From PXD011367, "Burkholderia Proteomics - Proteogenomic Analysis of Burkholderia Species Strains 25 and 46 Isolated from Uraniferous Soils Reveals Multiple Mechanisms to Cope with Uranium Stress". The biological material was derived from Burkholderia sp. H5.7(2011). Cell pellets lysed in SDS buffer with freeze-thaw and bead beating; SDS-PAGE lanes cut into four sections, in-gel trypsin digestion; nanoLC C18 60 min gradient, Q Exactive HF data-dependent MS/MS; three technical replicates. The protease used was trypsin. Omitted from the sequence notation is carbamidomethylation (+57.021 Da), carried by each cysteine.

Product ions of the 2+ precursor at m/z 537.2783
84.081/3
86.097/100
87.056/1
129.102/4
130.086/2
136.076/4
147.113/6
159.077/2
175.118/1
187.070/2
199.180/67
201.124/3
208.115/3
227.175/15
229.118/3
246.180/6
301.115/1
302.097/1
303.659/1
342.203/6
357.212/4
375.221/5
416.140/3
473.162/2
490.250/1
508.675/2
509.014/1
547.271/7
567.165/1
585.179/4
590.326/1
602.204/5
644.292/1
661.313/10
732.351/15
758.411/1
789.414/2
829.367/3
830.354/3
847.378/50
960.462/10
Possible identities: {"LLDANGDEVK": 0.99}
Modified residues: none | Monoisotopic mass: 1072.5401 Da | Precursor mass error: +1.9 ppm | Explained intensity: 92% | Order not shown by the fragments: none
Interpreted peaks:
147.113 y1
246.180 y2
375.221 y3
490.250 y4
547.271 y5
661.313 y6
732.351 y7
847.378 y8
960.462 y9
227.175 b2
342.203 b3
129.102 y1-H2O
130.086 y1-NH3
357.212 y3-H2O
644.292 y6-NH3
829.367 y8-H2O
830.354 y8-NH3
199.180 a2
159.077 int(DA-CO)
187.070 int(DA)
201.124 int(LD-CO)
229.118 int(LD)
301.115 int(DAN)
302.097 int(GDE)
416.140 int(NGDE)
84.081 imm K-NH3
86.097 imm L/I
87.056 imm N